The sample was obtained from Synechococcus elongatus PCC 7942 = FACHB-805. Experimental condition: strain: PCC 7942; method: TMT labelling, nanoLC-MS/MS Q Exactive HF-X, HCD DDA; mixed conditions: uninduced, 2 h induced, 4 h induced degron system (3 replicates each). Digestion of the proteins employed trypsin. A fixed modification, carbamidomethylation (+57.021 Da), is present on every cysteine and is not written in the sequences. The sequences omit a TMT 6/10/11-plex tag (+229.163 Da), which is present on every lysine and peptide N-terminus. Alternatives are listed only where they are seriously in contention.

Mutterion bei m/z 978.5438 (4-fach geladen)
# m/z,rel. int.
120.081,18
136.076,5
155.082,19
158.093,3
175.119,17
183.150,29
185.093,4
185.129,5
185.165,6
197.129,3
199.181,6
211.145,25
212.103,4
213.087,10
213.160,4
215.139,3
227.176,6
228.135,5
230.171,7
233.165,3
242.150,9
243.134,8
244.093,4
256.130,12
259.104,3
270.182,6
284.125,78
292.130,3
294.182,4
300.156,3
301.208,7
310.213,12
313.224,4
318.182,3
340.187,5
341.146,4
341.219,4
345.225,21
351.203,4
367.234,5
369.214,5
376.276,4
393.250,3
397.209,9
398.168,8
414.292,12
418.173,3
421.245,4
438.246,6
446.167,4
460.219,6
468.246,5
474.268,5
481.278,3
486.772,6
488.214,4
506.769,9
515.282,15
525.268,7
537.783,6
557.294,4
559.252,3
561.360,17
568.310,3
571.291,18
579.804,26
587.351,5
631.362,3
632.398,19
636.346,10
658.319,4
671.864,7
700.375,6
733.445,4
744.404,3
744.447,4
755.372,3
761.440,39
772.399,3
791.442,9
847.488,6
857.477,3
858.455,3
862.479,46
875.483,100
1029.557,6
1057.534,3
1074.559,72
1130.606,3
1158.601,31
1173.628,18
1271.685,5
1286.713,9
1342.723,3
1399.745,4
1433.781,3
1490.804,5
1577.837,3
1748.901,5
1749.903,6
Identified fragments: y1 = 175.12 | y3 = 345.23 | y4 = 474.27 | y5 = 587.35 | y5 2+ = 294.18 | y7 = 791.44 | y8 = 862.48 | y10 = 1074.56 | y10 2+ = 537.78 | y11 = 1173.63 | y12 = 1286.71 | y13 = 1433.78 | y14 = 1490.80 | y15 = 1577.84 | y17 = 1748.90 | b1 = 301.21 | b2 = 414.29 | b3 = 561.36 | b4 = 632.40 | b5 = 761.44 | b6 = 875.48 | b8 = 1029.56 | b9 = 1158.60 | b10 = 1271.69 | b11 = 1342.72 | b12 = 1399.75 | y1-NH3 = 158.09 | y10-NH3 = 1057.53 | b6-H2O = 857.48 | b6-NH3 = 858.46 | a5 = 733.45 | a6 = 847.49 | a9 = 1130.61 | internal PG = 155.08 | internal PI-CO = 183.15 | internal PD-CO = 185.09 | internal IA = 185.13 | internal VI-CO = 185.17 | internal VP = 197.13 | internal IL-CO = 199.18 | internal PI = 211.15 | internal NP = 212.10 | internal PD = 213.09 | internal VI = 213.16 | internal EI-CO = 215.14 | internal IL = 227.18 | internal AGV = 228.14 | internal IAG = 242.15 | internal EI = 243.13 | internal EN = 244.09 | internal GNS = 259.10 | internal GVI = 270.18 | internal PGE = 284.13 | internal SGF = 292.13 | internal GEI = 300.16 | internal PIV = 310.21 | internal GFI = 318.18 | internal LEP = 340.19 | internal ENP = 341.15 | internal IAGV = 341.22 | internal PIVG = 367.23 | internal PGEI = 397.21 | internal ENPG = 398.17 | internal PGEIA = 468.25 | internal PIVGN = 481.28 | internal PDAGF = 488.21 | internal PGEIAG = 525.27 | internal PIVGNS = 568.31 | imm. F = 120.08 | whole tag = 230.17 | y17 iso1 = 1749.90
Possible identities:
#1 ALFAENPGEIAGVILEPIVGNSGFIVPDAGFLEGLR, probability 90%
PTMs: only the fixed ones
Chemical formula: C178[13C]4H285N42[15N]O52
Calculated mass: 3910.1083 Da
Mass error: +9.6 ppm
Matched intensity: 82%
Backbone bonds with an ion: 24 of 35
Observed mass: 3910.146 Da
Order taken from the database: P7-G8, V13-V19, G20-N21, P27-D28, G30-F31, G34-L35